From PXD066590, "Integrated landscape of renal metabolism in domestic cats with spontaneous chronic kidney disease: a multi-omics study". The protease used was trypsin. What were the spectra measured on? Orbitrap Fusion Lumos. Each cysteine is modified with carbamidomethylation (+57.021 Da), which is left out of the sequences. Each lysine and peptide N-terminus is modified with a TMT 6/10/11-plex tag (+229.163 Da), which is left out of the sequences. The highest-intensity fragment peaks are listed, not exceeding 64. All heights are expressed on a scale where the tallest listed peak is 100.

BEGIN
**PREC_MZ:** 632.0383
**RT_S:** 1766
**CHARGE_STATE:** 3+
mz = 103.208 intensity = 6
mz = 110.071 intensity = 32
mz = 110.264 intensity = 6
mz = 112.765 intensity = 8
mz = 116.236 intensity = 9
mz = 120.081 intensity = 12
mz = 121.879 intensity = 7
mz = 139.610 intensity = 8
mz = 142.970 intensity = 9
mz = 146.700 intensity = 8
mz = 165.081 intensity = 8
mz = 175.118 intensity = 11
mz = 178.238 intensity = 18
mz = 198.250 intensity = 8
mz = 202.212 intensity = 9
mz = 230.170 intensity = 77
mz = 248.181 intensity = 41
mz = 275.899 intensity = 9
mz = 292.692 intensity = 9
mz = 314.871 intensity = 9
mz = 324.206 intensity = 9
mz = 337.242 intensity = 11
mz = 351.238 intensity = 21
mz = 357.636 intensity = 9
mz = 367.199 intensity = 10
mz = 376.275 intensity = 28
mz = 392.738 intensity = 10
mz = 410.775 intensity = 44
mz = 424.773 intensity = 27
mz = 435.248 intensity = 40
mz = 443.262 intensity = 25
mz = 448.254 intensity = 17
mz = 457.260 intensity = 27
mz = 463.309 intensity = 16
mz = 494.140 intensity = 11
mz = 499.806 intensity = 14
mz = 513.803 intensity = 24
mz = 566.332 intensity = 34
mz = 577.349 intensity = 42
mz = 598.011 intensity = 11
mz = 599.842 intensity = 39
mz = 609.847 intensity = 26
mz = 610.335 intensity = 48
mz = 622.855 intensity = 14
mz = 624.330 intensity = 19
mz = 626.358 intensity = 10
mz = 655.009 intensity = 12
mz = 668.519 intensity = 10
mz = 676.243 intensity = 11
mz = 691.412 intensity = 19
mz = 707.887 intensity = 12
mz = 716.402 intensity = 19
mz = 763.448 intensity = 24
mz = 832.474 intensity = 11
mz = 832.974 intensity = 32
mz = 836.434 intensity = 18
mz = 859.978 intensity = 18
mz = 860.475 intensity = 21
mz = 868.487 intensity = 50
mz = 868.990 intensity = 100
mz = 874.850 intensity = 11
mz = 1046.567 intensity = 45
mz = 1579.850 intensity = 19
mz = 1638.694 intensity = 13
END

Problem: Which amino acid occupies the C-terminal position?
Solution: K (lysine).

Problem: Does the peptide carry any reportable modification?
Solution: No, nothing to report.

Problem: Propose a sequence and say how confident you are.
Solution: NKFPGESVNSK, probability 99%

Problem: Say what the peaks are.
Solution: 120.081 (imm. F) | 230.170 (cleaved tag) | 351.238 (b2++) | 376.275 (y1+) | 424.773 (b3++) | 463.309 (y2+) | 566.332 (b6++) | 577.349 (y3+) | 609.847 (b7++) | 626.358 (precursor-NH3+++) | 707.887 (b9-NH3++) | 716.402 (b9++) | 763.448 (y5+) | 1046.567 (y8+)